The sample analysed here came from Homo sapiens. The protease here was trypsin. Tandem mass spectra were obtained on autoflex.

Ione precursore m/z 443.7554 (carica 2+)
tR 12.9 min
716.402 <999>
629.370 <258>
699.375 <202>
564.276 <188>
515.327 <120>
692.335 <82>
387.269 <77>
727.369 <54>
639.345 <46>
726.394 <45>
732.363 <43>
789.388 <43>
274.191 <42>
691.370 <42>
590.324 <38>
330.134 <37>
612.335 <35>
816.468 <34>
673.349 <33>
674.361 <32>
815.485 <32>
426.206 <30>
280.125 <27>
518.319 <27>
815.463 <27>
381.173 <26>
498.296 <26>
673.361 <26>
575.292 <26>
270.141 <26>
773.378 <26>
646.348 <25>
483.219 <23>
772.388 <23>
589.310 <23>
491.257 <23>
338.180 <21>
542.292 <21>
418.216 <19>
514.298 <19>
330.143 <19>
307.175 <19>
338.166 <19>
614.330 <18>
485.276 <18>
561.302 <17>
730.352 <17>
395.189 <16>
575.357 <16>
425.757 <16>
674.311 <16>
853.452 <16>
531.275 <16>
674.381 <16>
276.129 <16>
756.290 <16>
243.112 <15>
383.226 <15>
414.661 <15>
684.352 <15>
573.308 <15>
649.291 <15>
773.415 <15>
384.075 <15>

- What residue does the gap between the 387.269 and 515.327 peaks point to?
  The observed gap, 128.058, agrees with the residue mass of glutamine (Q), 128.059.

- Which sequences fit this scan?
  1) AVSNQIVR | high, 99%

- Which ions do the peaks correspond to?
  {"387.27": "y3", "515.33": "y4", "629.37": "y5", "716.40": "y6", "815.46": "y7", "498.30": "y4-NH3", "699.38": "y6-NH3", "483.22": "b5-NH3"}